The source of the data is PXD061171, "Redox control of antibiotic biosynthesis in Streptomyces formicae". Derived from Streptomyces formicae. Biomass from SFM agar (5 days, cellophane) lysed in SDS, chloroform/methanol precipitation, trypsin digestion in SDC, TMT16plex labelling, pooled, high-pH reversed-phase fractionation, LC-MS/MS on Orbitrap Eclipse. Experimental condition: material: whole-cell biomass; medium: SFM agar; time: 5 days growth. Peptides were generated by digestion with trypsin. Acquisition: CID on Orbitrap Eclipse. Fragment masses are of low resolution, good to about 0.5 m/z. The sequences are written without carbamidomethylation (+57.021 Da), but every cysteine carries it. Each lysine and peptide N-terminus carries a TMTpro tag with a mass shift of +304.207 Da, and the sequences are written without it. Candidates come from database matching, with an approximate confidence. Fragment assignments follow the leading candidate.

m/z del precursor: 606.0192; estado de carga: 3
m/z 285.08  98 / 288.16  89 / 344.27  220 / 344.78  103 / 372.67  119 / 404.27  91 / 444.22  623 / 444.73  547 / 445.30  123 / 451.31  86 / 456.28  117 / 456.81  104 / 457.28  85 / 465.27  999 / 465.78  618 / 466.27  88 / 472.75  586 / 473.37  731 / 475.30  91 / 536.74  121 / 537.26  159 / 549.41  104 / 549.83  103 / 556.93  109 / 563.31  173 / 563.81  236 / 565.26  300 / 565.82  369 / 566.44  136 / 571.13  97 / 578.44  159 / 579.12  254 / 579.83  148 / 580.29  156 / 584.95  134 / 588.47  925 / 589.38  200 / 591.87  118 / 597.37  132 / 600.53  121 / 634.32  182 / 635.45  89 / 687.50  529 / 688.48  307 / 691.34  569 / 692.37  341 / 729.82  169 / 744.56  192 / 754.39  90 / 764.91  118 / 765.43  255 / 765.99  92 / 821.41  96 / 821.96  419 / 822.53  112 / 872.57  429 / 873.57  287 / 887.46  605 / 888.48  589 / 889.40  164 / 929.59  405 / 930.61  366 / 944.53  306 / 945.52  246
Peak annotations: b7++ = 465.27, b3 = 588.47, y8++ = 444.22, y8 = 887.46, y9++ = 472.75, y6 = 691.34, b4 = 687.50, b6 = 872.57, b14++ = 821.96, b7 = 929.59, b4 isotope = 688.48, y9 = 944.53, y11++ = 565.26, b6 isotope = 873.57, b3 isotope = 589.38, b5 = 744.56, y5 = 634.32, b9++ = 563.31, y10++ = 537.26, b13++ = 764.91, b10++ = 591.87, b2 = 475.30, b1 = 404.27, y5 isotope = 635.45, y2 = 288.16
Shortlist: {"VAIVGQGPVGQM[Oxidation]ALR": "high, 99%"}
PTMs: oxidation on M12 | Monoisotopic mass: 1815.0361 Da | Precursor mass error: -0.2 ppm | Share of listed intensity explained: 53% | From protein: Putative Zinc-containing dehydrogenase (KY5_6962, A0A291QJI8) | Location: 187-201 | Order taken from the database: P8-V9, Q11-A13